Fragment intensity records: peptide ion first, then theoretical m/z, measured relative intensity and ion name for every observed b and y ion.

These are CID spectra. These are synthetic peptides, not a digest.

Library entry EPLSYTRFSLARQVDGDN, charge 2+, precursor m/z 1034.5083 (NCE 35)
427.2187 1 b4
494.2463 1 y9(2+)
519.2045 1 y5
541.2693 1 b9(2+)
590.2820 1 b5
597.8113 1 b10(2+)
611.2966 1 y11(2+)
633.3299 1 b11(2+)
647.2631 1 y6
689.3471 1 y12(2+)
691.3297 1 b6
711.3804 1 b12(2+)
739.8710 1 y13(2+)
803.3642 1 y7
821.4026 1 y14(2+)
824.9439 2 b14(2+)
847.4308 2 b7
864.9186 2 y15(2+)
874.4013 13 y8
882.4574 100 b15(2+)
910.9681 3 b16(2+)
921.4607 4 y16(2+)
968.4816 66 b17(2+)
969.9871 30 y17(2+)
987.4854 2 y9
994.4993 3 b8
1074.5175 1 y10
1081.5312 1 b9
1194.6154 1 b10
1221.5858 1 y11
1265.6525 1 b11
1377.6870 1 y12
1421.7535 1 b12
1478.7346 1 y13
1549.8121 1 b13
1641.7980 1 y14
1728.8300 1 y15
1841.9141 1 y16

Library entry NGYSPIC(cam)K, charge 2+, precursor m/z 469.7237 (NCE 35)
147.1128 3 y1
172.0717 7 b2
259.1438 1 y4(2+)
302.6598 1 y5(2+)
307.1435 9 y2
335.1350 57 b3
384.1915 4 y6(2+)
412.7022 3 y7(2+)
420.2275 1 y3
422.1670 13 b4
517.2803 42 y4
519.2198 1 b5
604.3123 100 y5
632.3038 2 b6
767.3756 22 y6
792.3345 6 b7
824.3971 4 y7

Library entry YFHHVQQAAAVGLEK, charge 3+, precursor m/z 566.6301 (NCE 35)
195.1234 2 y3(2+)
224.6026 2 b3(2+)
273.1683 2 y5(2+)
276.1554 4 y2
293.1320 1 b4(2+)
311.1390 9 b2
342.6663 3 b5(2+)
344.2054 2 y7(2+)
389.2395 6 y3
406.6956 23 b6(2+)
443.7533 5 y9(2+)
446.2609 28 y4
448.1979 9 b3
470.7249 36 b7(2+)
506.2434 100 b8(2+)
507.7826 13 y10(2+)
541.7620 48 b9(2+)
545.3293 43 y5
557.3168 62 y11(2+)
577.2805 21 b10(2+)
585.2568 7 b4
616.3665 48 y6
625.8462 9 y12(2+)
626.8147 18 b11(2+)
655.3254 16 b12(2+)
684.3253 12 b5
687.4036 61 y7
694.3757 78 y13(2+)
711.8675 8 b13(2+)
758.4407 41 y8
767.9099 40 y14(2+)
812.3839 11 b6
886.4993 16 y9
940.4424 2 b7
1011.4796 1 b8
1014.5579 1 y10
1082.5166 1 b9
1113.6262 1 y11
1153.5537 1 b10
1250.6852 1 y12
1252.6222 1 b11

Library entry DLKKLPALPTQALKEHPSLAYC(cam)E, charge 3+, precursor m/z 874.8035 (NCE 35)
308.0911 6 y2
348.2262 1 b6(2+)
357.2133 2 b3
440.2867 1 b8(2+)
471.1544 5 y3
485.3082 5 b4
488.7133 1 y8(2+)
488.8131 1 b9(2+)
539.3370 1 b10(2+)
542.1915 2 y4
553.2346 1 y9(2+)
598.3923 20 b5
603.3663 2 b11(2+)
617.2820 1 y10(2+)
638.8848 3 b12(2+)
655.2756 2 y5
673.8241 2 y11(2+)
695.4268 5 b13(2+)
695.4450 5 b6
709.3427 2 y12(2+)
742.3076 2 y6
759.4743 4 b14(2+)
766.4822 5 b7
773.3719 10 y13(2+)
823.9956 5 b15(2+)
839.3604 27 y7
879.5662 6 b8
892.5251 34 b16(2+)
928.9642 2 y16(2+)
941.0515 2 b17(2+)
964.4827 2 y17(2+)
976.4193 6 y8
976.6190 6 b9
984.5675 4 b18(2+)
1013.0092 100 y18(2+)
1041.1095 16 b19(2+)
1069.5511 46 y19(2+)
1076.6281 26 b20(2+)
1077.6666 11 b10
1105.4619 3 y9
1133.5986 43 y20(2+)
1158.1597 36 b21(2+)
1197.6461 3 y21(2+)
1205.7252 1 b11
1233.5569 4 y10
1238.1750 2 b22(2+)
1276.7623 1 b12
1346.6409 3 y11
1389.8464 1 b13
1417.6780 2 y12
1517.9414 1 b14
1545.7366 1 y13
1646.7843 1 y14
1646.9840 1 b15
1743.8370 1 y15
1784.0428 1 b16
1856.9211 1 y16
1881.0957 1 b17
1927.9583 1 y17

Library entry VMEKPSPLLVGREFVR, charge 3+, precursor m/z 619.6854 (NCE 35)
175.1190 1 y1
211.1315 1 y3(2+)
231.1162 3 b2
274.1874 1 y2
360.1588 3 b3
382.2141 1 y6(2+)
385.1993 1 b7(2+)
421.2558 2 y3
431.7483 1 y7(2+)
441.7413 1 b8(2+)
488.2537 1 b4
488.2903 1 y8(2+)
498.2834 1 b9(2+)
544.8324 1 y9(2+)
550.2984 1 y4
576.3283 1 b11(2+)
585.3065 1 b5
593.3588 3 y10(2+)
636.8748 5 y11(2+)
654.3788 1 b12(2+)
672.3385 1 b6
685.4012 100 y12(2+)
706.3995 1 y5
718.9001 1 b13(2+)
749.4487 31 y13(2+)
763.4210 1 y6
769.3913 1 b7
792.4343 1 b14(2+)
813.9699 64 y14(2+)
841.9686 2 b15(2+)
862.4894 1 y7
879.4902 5 y15(2+)
882.4753 1 b8
975.5734 1 y8
995.5594 1 b9
1088.6575 1 y9
1094.6278 1 b10
1151.6493 1 b11
1185.7102 1 y10
1272.7423 1 y11

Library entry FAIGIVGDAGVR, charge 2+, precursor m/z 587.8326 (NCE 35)
175.1190 1 y1
219.1128 10 b2
274.1874 2 y2
331.2088 7 y3
332.1969 7 b3
337.1850 1 y7(2+)
389.2183 28 b4
393.7271 2 y8(2+)
402.2459 12 y4
422.2378 1 y9(2+)
478.7798 47 y10(2+)
502.3024 38 b5
514.2984 2 y11(2+)
517.2729 14 y5
574.2944 84 y6
601.3708 25 b6
658.3923 6 b7
673.3628 100 y7
773.4192 5 b8
786.4468 13 y8
843.4683 44 y9
844.4564 17 b9
901.4778 2 b10
956.5524 8 y10
1000.5462 3 b11
1027.5895 1 y11

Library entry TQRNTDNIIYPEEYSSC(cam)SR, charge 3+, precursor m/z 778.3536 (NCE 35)
230.1135 1 b2
255.1105 1 y4(2+)
262.1510 2 y2
301.1562 1 b5(2+)
380.1581 4 y6(2+)
386.2146 5 b3
422.1816 16 y3
444.6794 4 y7(2+)
472.2332 15 b8(2+)
500.2576 6 b4
509.2007 21 y8(2+)
509.2137 21 y4
528.7753 13 b9(2+)
557.7271 81 y9(2+)
596.2457 39 y5
601.3052 29 b5
610.3069 55 b10(2+)
639.2588 40 y10(2+)
658.8333 8 b11(2+)
695.8008 11 y11(2+)
716.3322 12 b6
723.3546 10 b12(2+)
752.3428 10 y12(2+)
759.3090 20 y6
809.3643 7 y13(2+)
830.3751 6 b7
869.4076 21 b14(2+)
888.3516 9 y7
912.9236 16 b15(2+)
917.4016 3 y15(2+)
943.4592 20 b8
956.4396 7 b16(2+)
974.4231 3 y16(2+)
1017.3942 6 y8
1056.5432 35 b9
1079.9709 4 b18(2+)
1114.4470 100 y9
1116.5029 14 y18(2+)
1219.6066 35 b10
1277.5103 25 y10
1316.6593 2 b11
1390.5944 3 y11

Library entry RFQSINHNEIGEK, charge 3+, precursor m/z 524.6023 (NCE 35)
147.1128 1 y1
167.0921 1 y3(2+)
260.1373 1 b4(2+)
276.1554 1 y2
288.1554 1 y5(2+)
304.1768 1 b2
316.6794 1 b5(2+)
333.1768 5 y3
345.1768 1 y6(2+)
413.7063 15 y7(2+)
432.2354 4 b3
442.2303 12 b7(2+)
446.2609 13 y4
470.7278 7 y8(2+)
499.2518 12 b8(2+)
519.2674 100 b4
563.7731 19 b9(2+)
570.7858 1 y10(2+)
575.3035 8 y5
620.3151 13 b10(2+)
632.3515 12 b5
634.8151 1 y11(2+)
648.8258 7 b11(2+)
689.3464 20 y6
708.3493 3 y12(2+)
713.3471 35 b12(2+)
746.3944 18 b6
826.4053 8 y7
883.4533 2 b7
940.4483 6 y8
997.4962 1 b8
1053.5323 1 y9
1126.5388 1 b9
1140.5643 1 y10
1239.6229 1 b10

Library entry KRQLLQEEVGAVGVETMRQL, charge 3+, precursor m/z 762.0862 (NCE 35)
260.1605 2 y2
274.1547 1 y4(2+)
285.2033 1 b2
384.2480 2 b6(2+)
389.1998 1 y6(2+)
413.2619 2 b3
416.2616 9 y3
448.7693 1 b7(2+)
467.2448 2 y8(2+)
513.2905 6 b8(2+)
526.3460 2 b4
547.3021 8 y4
552.2975 3 y10(2+)
562.8248 15 b9(2+)
580.8082 3 y11(2+)
591.3355 7 b10(2+)
626.8541 23 b11(2+)
630.3425 9 y12(2+)
639.4301 9 b5
648.3497 19 y5
676.3882 100 b12(2+)
704.8990 33 b13(2+)
754.4332 18 b14(2+)
767.4886 4 b6
777.3923 22 y6
818.9545 24 b15(2+)
823.4143 3 y15(2+)
869.4783 13 b16(2+)
876.4608 13 y7
896.5312 3 b7
933.4822 63 y8
936.4984 3 y17(2+)
1000.5277 2 y18(2+)
1013.0491 34 b18(2+)
1025.5739 4 b8
1032.5507 15 y9
1077.0784 9 b19(2+)
1078.5782 7 y19(2+)
1103.5878 5 y10
1124.6422 4 b9
1160.6093 12 y11
1181.6637 3 b10
1252.7008 2 b11
1259.6776 2 y12
1351.7692 1 b12
1388.7202 1 y13
1408.7906 1 b13
1507.8591 1 b14
1645.8214 1 y15

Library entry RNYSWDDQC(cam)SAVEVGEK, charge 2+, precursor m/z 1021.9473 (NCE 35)
333.1768 11 y3
432.2453 23 y4
434.2146 4 b3
521.2466 4 b4
533.2228 2 b8(2+)
553.7610 1 y10(2+)
561.2878 20 y5
611.2744 1 y11(2+)
613.2382 4 b9(2+)
660.3563 11 y6
692.2728 4 b11(2+)
707.3260 10 b5
731.3934 6 y7
741.8069 3 b12(2+)
761.8276 2 y13(2+)
805.3436 6 y14(2+)
806.3282 5 b13(2+)
818.4254 16 y8
822.3529 63 b6
884.3732 1 b15(2+)
937.3799 100 b7
978.4561 15 y9
1065.4385 10 b8
1106.5146 41 y10
1221.5416 46 y11
1225.4691 10 b9
1312.5011 6 b10
1336.5685 6 y12
1383.5382 21 b11
1482.6067 37 b12
1522.6478 2 y13
1609.6799 4 y14
1611.6493 36 b13
1710.7177 25 b14
1767.7391 6 b15
1772.7432 2 y15
1886.7861 1 y16
1896.7817 5 b16

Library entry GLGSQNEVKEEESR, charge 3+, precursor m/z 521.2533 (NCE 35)
171.1128 62 b2
175.1190 2 y1
196.1004 1 y3(2+)
228.1343 11 b3
260.6217 1 y4(2+)
262.1510 32 y2
315.1663 9 b4
325.1430 1 y5(2+)
389.1905 45 y6(2+)
391.1936 18 y3
438.7247 34 y7(2+)
443.2249 5 b5
457.2405 3 b9(2+)
520.2361 1 y4
521.7618 1 b10(2+)
557.2678 2 b6
560.2675 47 y9(2+)
586.2831 12 b11(2+)
624.2968 65 y10(2+)
649.2787 17 y5
650.8044 13 b12(2+)
667.8127 100 y11(2+)
686.3104 7 b7
694.3204 1 b13(2+)
752.8655 1 y13(2+)
777.3737 2 y6
785.3788 12 b8
876.4421 1 y7
913.4738 1 b9
1005.4847 1 y8
1042.5164 1 b10
1119.5277 1 y9
1171.5590 1 b11

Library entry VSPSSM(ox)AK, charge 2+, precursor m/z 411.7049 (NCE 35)
147.1128 1 y1
187.1077 11 b2
218.1499 1 y2
226.6123 1 y4(2+)
284.1605 4 b3
318.6547 100 y6(2+)
362.1707 1 y7(2+)
365.1853 1 y3
371.1925 1 b4
452.2173 1 y4
539.2494 4 y5
605.2599 1 b6
636.3021 31 y6
676.2971 1 b7
723.3342 1 y7

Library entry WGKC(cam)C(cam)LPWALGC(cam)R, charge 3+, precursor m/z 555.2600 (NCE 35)
168.0784 1 y2(2+)
175.1190 3 y1
244.1080 2 b2
253.1312 2 y4(2+)
288.6497 2 y5(2+)
335.1496 5 y2
346.6358 2 b5(2+)
372.2030 3 b3
381.6894 2 y6(2+)
392.1711 53 y3
403.1778 22 b6(2+)
430.2158 100 y7(2+)
451.7042 15 b7(2+)
486.7578 6 y8(2+)
505.2551 54 y4
532.2336 10 b4
544.7438 23 b8(2+)
576.2922 58 y5
580.2625 17 b9(2+)
636.8044 19 b10(2+)
646.7885 2 y10(2+)
692.2643 4 b5
710.8359 6 y11(2+)
739.3467 20 y12(2+)
745.3305 3 b12(2+)
762.3716 25 y6
805.3484 45 b6
859.4243 51 y7
902.4011 1 b7
972.5084 1 y8
1088.4805 1 b8
1159.5176 1 b9

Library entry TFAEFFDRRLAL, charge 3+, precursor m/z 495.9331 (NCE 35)
203.1390 1 y2
249.1234 10 b2
314.7163 3 y5(2+)
320.1605 1 b3
372.2298 1 y6(2+)
445.7640 1 y7(2+)
449.2031 1 b4
519.2982 4 y8(2+)
583.8195 6 y9(2+)
585.7881 1 b9(2+)
596.2715 1 b5
619.3380 100 y10(2+)
628.4253 1 y5
642.3302 1 b10(2+)
677.8488 1 b11(2+)
692.8723 12 y11(2+)
743.3399 1 b6
743.4523 1 y6
858.3668 1 b7
1166.6317 1 y9